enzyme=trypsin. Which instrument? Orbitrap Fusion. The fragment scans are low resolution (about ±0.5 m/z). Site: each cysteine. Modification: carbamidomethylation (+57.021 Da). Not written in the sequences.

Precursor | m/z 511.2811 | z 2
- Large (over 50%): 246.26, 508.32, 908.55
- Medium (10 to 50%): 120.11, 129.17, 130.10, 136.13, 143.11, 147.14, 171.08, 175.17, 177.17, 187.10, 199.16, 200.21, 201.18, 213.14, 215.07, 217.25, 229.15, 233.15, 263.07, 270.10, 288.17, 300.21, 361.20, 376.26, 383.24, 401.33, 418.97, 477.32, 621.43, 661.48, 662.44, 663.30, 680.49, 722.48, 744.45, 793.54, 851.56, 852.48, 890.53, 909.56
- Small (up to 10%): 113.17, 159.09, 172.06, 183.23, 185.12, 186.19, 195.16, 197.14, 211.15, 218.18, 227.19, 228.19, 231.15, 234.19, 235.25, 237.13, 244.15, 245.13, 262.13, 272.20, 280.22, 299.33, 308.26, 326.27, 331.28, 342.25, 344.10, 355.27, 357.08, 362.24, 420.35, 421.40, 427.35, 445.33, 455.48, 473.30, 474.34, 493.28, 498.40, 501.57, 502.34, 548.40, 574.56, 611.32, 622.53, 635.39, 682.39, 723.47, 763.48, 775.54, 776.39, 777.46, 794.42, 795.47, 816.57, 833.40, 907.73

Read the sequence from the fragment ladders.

The precursor at m/z 511.2811 with charge 2+ has a neutral mass of 1020.548 Da.

From the C-terminus, the y series, with water plus one proton (19.018) as its origin:
y1 147.14: +128.12 = K/Q
y2 246.26: +99.12 = V
y3 361.20: +114.94 = D
y4 508.32: +147.12 = F
y5 621.43: +113.11 = L/I
y6 722.48: +101.05 = T
y7 851.56: +129.08 = E
y8 908.55: +56.99 = G
Subtract the last y ion from the whole peptide (MH+): 113.00 = L/I

For the b series, read from the N-terminus and start from a proton (1.007):
b2 171.08: +170.07 = possibly A + V, or G + L/I (order not shown)
b3 300.21: +129.13 = E
b4 401.33: +101.12 = T
b6 661.48: +260.15 = possibly E + M, or F + L/I, or L/I + M(+15.99), or P + Y (order not shown)
b7 776.39: +114.91 = D
Interval from the last b ion to the full peptide (MH+ less H2O): 227.15 = possibly A + R, or K/Q + V, or L/I + N (order not shown)

Matched peptide: LGETIFDVK. Calculated mass: 1020.549 Da. The masses do not tell L from I or K from Q, so that choice is not read from the ladders.

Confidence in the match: almost certain, 99%
Ions assigned: 147.14 [y1], 246.26 [y2], 361.20 [y3], 508.32 [y4], 621.43 [y5], 722.48 [y6], 851.56 [y7], 908.55 [y8], 171.08 [b2], 300.21 [b3], 401.33 [b4], 661.48 [b6], 776.39 [b7], 129.17 [y1-H2O], 228.19 [y2-H2O], 890.53 [y8-H2O], 383.24 [b4-H2O], 143.11 [a2], 272.20 [a3], 502.34 [precursor-H2O^2], 120.11 [imm. F], 362.24 [y3 13C], 622.53 [y5 13C], 723.47 [y6 13C], 777.46 [b7 13C], 852.48 [y7 13C], 909.56 [y8 13C]